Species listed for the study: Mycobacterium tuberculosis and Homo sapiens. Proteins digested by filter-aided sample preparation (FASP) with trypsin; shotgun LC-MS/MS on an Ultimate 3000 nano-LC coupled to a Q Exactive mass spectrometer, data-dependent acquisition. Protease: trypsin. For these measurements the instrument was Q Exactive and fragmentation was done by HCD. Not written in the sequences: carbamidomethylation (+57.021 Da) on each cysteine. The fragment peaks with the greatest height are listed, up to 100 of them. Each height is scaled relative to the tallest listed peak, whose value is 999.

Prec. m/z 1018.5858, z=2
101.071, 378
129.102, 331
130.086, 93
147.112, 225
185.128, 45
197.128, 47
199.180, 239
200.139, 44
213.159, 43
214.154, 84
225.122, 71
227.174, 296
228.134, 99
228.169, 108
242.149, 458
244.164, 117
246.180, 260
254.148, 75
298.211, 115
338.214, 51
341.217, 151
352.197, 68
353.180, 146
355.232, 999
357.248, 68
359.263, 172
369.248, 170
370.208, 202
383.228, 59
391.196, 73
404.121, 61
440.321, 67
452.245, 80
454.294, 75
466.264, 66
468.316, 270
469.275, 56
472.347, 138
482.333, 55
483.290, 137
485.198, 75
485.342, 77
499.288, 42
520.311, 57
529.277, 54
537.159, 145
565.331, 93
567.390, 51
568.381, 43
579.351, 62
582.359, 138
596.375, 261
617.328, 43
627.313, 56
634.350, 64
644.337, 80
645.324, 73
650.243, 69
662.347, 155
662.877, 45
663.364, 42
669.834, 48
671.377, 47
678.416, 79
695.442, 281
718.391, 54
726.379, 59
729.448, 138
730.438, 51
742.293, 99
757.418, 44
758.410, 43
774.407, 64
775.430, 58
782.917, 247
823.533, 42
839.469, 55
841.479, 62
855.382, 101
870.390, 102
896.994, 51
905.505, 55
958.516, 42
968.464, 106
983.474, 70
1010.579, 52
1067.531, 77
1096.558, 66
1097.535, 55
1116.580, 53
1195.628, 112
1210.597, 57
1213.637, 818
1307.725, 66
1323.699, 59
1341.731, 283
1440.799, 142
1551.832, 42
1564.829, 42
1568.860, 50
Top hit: ILQLQVKPSANDQELLVK [0.99]
Chemical formula: C91H158N24O28
Theoretical neutral mass: 2035.1677 Da
Explained intensity: 67%
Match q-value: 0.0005
Identified fragments: 355.23 -> b3 | 1213.64 -> y11 | 242.15 -> int LQ | 101.07 -> immonium Q | 129.10 -> y1-H2O | 227.17 -> b2 | 1341.73 -> y12 | 695.44 -> b6 | 468.32 -> b4 | 596.38 -> b5 | 246.18 -> y2 | 782.92 -> b14^2+ | 199.18 -> a2 | 147.11 -> y1 | 370.21 -> int QLQ | 359.26 -> y3 | 341.22 -> int LQV | 1440.80 -> y13 | 729.45 -> y6 | 472.35 -> y4 | 483.29 -> int LQLQ | 1195.63 -> y11-H2O | 228.17 -> y2-H2O | 228.13 -> int QV | 130.09 -> y1-NH3 | 214.15 -> int LQ-CO | 678.42 -> b6-NH3 | 485.20 -> int PSAND | 440.32 -> a4 | 1307.73 -> b12 | 774.41 -> b14-NH3^2+ | 579.35 -> b5-NH3 | 841.48 -> y15^2+ | 469.28 -> int QLQV | 905.51 -> y16^2+ | 718.39 -> b13^2+ | 1116.58 -> y10 | 896.99 -> y16-NH3^2+ | 1568.86 -> y14 | 200.14 -> int QV-CO | 568.38 -> a5 | 213.16 -> int LV | 1551.83 -> y14-NH3 | 1564.83 -> b14 | 823.53 -> b7 | 958.52 -> y8